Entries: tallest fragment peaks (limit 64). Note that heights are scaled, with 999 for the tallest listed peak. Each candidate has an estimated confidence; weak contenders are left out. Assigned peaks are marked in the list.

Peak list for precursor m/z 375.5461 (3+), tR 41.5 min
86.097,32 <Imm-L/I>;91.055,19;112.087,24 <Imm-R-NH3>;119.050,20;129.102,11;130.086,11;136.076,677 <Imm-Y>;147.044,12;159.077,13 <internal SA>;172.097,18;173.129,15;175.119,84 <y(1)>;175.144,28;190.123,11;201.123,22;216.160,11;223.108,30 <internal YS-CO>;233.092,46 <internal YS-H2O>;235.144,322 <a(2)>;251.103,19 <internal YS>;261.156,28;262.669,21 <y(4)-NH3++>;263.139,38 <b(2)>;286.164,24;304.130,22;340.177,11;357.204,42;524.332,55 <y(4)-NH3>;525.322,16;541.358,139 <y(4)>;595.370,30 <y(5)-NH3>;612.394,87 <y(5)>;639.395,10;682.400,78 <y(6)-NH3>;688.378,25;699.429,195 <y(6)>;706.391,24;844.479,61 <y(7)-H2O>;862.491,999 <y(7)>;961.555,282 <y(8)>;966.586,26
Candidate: YVYSAPLRR
How sure: 0.99
PTMs: none
Elemental formula: C52H81N15O13
Monoisotopic mass: 1123.6138 Da
Explained intensity: 89%
Cleavages seen: 6 of 8
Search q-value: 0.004
Source protein: Neuron navigator 2 (NAV2, Q8IVL1)
Stretches of unproven order: P6-R8

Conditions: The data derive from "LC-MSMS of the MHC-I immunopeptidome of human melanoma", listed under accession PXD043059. The sample was taken from Homo sapiens. Sample details: extract: MHC class I immunoprecipitated peptides. No enzymatic digestion preceded the measurement of these peptides. The measurements were made on orbitrap.